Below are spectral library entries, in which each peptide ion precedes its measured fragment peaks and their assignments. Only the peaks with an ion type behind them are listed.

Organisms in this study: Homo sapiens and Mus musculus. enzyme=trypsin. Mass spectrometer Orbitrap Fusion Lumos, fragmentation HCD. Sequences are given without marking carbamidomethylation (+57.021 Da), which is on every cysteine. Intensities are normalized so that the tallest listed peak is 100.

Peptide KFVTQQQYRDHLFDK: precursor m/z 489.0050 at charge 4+
147.113 [48] <y1>
259.144 [21] <b2-NH3>
262.140 [54] <y2>
375.240 [24] <b3>
409.208 [78] <y3>
458.276 [21] <b4-H2O>
484.749 [32] <prec-NH3^4>
484.999 [39] <prec-NH3^4 13C>
522.292 [37] <y4>
547.274 [42] <y8^2>
602.791 [24] <y9-NH3^2>
603.297 [26] <y9-NH3^2 13C>
611.302 [42] <y9^2>
666.820 [35] <y10-NH3^2>
675.332 [51] <y10^2>
716.359 [36] <b11^2>
739.362 [28] <y11^2>
739.863 [28] <y11^2 13C>
781.378 [28] <y12-NH3^2>
789.885 [94] <y12^2>
790.387 [100] <y12^2 13C>
Conf.: near certain, 99%

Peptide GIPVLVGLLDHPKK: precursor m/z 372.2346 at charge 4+
143.118 [100] <a2>
147.113 [9] <y1>
169.134 [61] <internal-PV-CO>
171.113 [11] <b2>
185.165 [29] <internal-VL-CO>
197.129 [37] <internal-PV>
213.160 [14] <internal-VL>
226.155 [24] <internal-PK>
235.119 [5] <internal-HP>
268.166 [6] <b3>
270.181 [9] <internal-LVG>
275.208 [8] <y2>
310.213 [21] <internal-IPV>
366.179 [9] <internal-LDH>
367.235 [19] <b4>
369.220 [12] <y6^2>
452.324 [6] <a5>
454.273 [13] <y8^2>
466.304 [6] <internal-PVLVG>
480.320 [7] <b5>
491.310 [12] <y4-H2O>
509.321 [18] <y4>
624.348 [16] <y5>
737.433 [26] <y6>
907.539 [38] <y8>
1006.608 [12] <y9>
Conf.: near certain, 99%

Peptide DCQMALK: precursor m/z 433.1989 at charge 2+
147.113 [100] <y1>
242.186 [12] <y2-H2O>
248.070 [22] <a2>
260.107 [14] <internal-QM>
260.197 [58] <y2>
276.065 [41] <b2>
289.097 [10] <internal-CQ>
331.144 [22] <internal-QMA>
331.234 [55] <y3>
375.685 [19] <y6^2>
404.123 [25] <b3>
462.275 [77] <y4>
535.163 [10] <b4>
573.306 [88] <y5-NH3>
590.332 [82] <y5>
750.362 [11] <y6>
Conf.: near certain, 99%

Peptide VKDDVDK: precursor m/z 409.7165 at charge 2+
147.113 [38] <y1>
228.171 [7] <b2>
244.129 [5] <y2-H2O>
262.140 [23] <y2>
330.130 [5] <internal-DDV>
351.669 [18] <y6-NH3^2>
360.182 [31] <y6^2>
361.209 [20] <y3>
458.224 [11] <b4>
476.235 [12] <y4>
573.250 [15] <y5-H2O>
591.262 [100] <y5>
701.347 [7] <y6-H2O>
719.356 [65] <y6>
Conf.: near certain, 99%